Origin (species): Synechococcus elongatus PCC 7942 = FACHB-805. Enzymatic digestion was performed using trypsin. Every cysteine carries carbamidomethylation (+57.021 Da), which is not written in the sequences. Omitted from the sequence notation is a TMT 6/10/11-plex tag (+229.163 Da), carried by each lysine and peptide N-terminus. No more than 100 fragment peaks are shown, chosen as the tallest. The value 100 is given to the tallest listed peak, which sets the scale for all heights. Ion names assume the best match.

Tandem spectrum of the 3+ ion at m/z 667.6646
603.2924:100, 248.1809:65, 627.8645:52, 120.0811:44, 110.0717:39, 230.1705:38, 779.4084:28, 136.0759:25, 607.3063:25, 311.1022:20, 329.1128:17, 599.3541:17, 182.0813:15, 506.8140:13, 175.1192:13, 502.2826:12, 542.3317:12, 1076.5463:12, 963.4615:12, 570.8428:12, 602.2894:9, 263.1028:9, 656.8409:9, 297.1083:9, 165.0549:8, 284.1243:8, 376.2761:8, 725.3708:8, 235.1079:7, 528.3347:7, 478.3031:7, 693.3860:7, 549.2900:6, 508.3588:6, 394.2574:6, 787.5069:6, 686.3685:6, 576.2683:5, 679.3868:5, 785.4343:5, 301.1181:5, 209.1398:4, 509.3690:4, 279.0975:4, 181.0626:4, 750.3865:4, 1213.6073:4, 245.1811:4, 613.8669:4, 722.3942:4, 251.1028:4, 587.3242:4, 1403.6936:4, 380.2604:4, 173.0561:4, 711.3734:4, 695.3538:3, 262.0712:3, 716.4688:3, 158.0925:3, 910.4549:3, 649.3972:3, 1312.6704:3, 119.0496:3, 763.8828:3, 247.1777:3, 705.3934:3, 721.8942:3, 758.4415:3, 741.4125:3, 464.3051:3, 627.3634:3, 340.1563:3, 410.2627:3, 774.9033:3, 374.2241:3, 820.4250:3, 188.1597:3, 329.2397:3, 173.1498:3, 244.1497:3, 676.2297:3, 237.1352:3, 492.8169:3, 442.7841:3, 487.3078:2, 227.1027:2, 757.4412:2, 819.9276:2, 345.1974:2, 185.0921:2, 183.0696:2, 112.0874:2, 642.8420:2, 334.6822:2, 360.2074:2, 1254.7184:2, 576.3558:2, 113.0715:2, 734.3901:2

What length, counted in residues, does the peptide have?
16 residues long.

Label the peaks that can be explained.
120.0811 = imm. F, 136.0759 = imm. Y, 182.0813 = y1, 230.1705 = intact tag, 279.0975 = y2-H2O, 297.1083 = y2, 394.2574 = b3++, 442.7841 = b4++, 478.3031 = b5++, 506.8140 = b6++, 542.3317 = b7++, 570.8428 = b8++, 599.3541 = b9++, 627.8645 = b10++, 693.3860 = b11++, 716.4688 = b2, 721.8942 = b12++, 722.3942 = b12++ isotope, 779.4084 = b13++, 787.5069 = b3, 910.4549 = b15++, 1254.7184 = b10

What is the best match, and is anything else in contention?
- EKAPAGAGGGMGDFDY (confidence 99%)

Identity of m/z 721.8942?
You are looking at b12++ at m/z 721.8942, which corresponds to the first 12 residues (EKAPAGAGGGMG), charge 2+.

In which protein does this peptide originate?
Chaperonin GroEL (groEL, P22879), residues 529 to 544.

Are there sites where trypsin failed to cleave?
Missed sites: 1, after K2.